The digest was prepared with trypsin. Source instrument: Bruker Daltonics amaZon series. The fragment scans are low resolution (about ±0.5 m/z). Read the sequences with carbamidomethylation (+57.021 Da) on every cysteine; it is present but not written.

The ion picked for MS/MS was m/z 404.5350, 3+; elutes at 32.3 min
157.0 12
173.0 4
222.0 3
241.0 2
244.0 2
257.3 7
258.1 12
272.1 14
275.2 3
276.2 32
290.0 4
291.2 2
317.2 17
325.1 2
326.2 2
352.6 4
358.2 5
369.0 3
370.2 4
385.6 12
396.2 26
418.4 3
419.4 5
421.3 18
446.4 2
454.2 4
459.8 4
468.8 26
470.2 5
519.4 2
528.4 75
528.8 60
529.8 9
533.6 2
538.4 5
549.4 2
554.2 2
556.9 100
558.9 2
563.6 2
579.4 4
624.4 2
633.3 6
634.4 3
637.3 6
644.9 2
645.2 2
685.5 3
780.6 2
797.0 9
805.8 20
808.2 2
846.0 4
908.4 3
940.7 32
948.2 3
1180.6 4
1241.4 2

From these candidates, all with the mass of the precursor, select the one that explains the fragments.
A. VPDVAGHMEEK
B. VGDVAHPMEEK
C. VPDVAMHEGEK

It is B, VGDVAHPMEEK.

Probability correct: 0.99
Fragment assignments:
556.9 → y10^2+
528.4 → y9^2+
276.2 → y2
468.8 → b9^2+
421.3 → y7^2+
317.2 → y5^2+
272.1 → b3
385.6 → y6^2+
157.0 → b2
258.1 → y2-H2O
633.3 → y5
579.4 → b6
459.8 → b9-H2O^2+
634.4 → y5 isotope